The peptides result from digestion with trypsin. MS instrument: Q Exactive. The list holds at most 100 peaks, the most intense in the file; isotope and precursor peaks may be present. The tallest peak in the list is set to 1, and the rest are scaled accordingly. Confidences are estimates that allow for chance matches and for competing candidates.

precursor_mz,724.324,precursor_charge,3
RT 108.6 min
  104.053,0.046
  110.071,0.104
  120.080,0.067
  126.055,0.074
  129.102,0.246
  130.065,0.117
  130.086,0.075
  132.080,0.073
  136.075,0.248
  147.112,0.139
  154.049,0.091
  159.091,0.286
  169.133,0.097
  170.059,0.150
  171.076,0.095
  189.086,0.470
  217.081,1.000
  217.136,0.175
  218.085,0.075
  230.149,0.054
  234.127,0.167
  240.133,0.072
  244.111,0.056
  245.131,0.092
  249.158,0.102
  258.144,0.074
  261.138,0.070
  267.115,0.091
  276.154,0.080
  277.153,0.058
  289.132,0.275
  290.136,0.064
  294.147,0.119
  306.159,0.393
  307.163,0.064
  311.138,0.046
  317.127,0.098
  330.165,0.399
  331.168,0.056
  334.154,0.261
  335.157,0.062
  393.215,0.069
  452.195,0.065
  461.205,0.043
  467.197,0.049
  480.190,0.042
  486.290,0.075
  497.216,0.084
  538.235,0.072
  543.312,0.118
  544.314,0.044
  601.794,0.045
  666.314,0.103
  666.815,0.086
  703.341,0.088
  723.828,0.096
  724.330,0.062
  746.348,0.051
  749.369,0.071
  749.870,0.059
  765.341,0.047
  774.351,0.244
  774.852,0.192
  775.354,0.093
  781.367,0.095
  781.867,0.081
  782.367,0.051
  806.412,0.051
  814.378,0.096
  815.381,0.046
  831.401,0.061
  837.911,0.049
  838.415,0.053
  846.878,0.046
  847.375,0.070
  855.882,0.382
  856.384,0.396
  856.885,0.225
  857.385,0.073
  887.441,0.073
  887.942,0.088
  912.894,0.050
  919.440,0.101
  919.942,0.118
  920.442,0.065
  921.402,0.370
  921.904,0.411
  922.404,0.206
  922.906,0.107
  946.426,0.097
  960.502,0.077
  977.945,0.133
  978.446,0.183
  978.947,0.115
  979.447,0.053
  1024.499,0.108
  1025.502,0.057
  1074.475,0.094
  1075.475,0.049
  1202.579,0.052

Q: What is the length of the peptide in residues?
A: Residue count: 18.

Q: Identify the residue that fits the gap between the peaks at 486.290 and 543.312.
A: Peak-to-peak difference 57.022; matches glycine (G), residue mass 57.021.

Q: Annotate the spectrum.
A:
  104.053 imm. M
  129.102 y1-H2O
  130.086 y1-NH3
  136.075 imm. Y
  147.112 y1
  189.086 a2
  217.081 b2
  217.136 IM-CO internal
  218.085 b2 isotope
  245.131 IM internal
  258.144 y2-H2O
  276.154 y2
  330.165 b3
  331.168 b3 isotope
  461.205 b4
  486.290 y4
  543.312 y5
  544.314 y5 isotope
  601.794 y10^2+
  666.314 y11^2+
  666.815 y11^2+ isotope
  703.341 y6
  765.341 y13-H2O^2+
  774.351 y13^2+
  774.852 y13^2+ isotope
  775.354 y13^2+ 2nd isotope
  814.378 y7-NH3
  815.381 y7-NH3 isotope
  831.401 y7
  846.878 y14-H2O^2+
  847.375 y14-NH3^2+
  855.882 y14^2+
  856.384 y14^2+ isotope
  856.885 y14^2+ 2nd isotope
  857.385 y14^2+ 3rd isotope
  912.894 y15-NH3^2+
  921.402 y15^2+
  921.904 y15^2+ isotope
  922.404 y15^2+ 2nd isotope
  922.906 y15^2+ 3rd isotope
  946.426 y8
  977.945 y16^2+
  978.446 y16^2+ isotope
  978.947 y16^2+ 2nd isotope
  979.447 y16^2+ 3rd isotope
  1074.475 y9
  1075.475 y9 isotope
  1202.579 y10

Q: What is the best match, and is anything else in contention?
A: SEIMYTDEKQDQC[Carbamidomethyl]GPLEK (prob. 99%)

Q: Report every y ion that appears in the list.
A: y1, y2, y4, y5, y6, y7, y8, y9, y10, y11, y13, y14, y15 and y16.

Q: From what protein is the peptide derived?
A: Lipocalin/cytosolic fatty-acid binding domain-containing protein (LOC100050100, A0A9L0RPN5), residues 171 to 188.

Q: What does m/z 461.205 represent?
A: The m/z 461.205 peak is b4, meaning the first 4 residues (SEIM), charge 1+.